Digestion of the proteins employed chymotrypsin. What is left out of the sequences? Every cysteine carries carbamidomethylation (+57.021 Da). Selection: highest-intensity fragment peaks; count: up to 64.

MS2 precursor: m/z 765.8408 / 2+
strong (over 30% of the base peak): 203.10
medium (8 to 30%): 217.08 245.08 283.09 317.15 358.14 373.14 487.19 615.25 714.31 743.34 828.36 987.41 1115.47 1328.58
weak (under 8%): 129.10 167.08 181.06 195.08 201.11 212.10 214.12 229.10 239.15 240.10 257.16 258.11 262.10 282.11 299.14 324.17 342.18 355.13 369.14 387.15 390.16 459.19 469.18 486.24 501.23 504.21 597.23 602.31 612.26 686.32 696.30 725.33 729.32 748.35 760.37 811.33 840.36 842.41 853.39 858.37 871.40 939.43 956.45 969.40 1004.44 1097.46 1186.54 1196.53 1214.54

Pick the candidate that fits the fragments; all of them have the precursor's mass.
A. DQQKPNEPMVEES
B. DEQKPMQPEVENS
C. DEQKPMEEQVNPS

Final answer: C, DEQKPMEEQVNPS. Matched b and y ions stand at 0 for A, 4 for B and 11 for C.

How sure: 0.99
Identified fragments: 203.10: y2 +PS; 317.15: y3 +N; 245.08: b2 +DE; 373.14: b3 +Q; 501.23: b4 +K; 729.32: b6 +PM; 858.37: b7 +E; 987.41: b8 +E; 1115.47: b9 +Q; 1214.54: b10 +V; 1328.58: b11 +N; 299.14: y3-H2O; 355.13: b3-H2O; 840.36: b7-H2O; 969.40: b8-H2O; 1097.46: b9-H2O; 1196.53: b10-H2O; 217.08: a2; 1186.54: a10; 201.11: int. PM-CO; 212.10: int. NP; 214.12: int. VN; 229.10: int. PM; 240.10: int. EQ-H2O; 257.16: int. QK; 258.11: int. EQ; 342.18: int. QVN; 358.14: int. PME; 369.14: int. EEQ-H2O; 387.15: int. EEQ; 486.24: int. KPME; 487.19: int. PMEE; 615.25: int. PMEEQ; 714.31: int. PMEEQV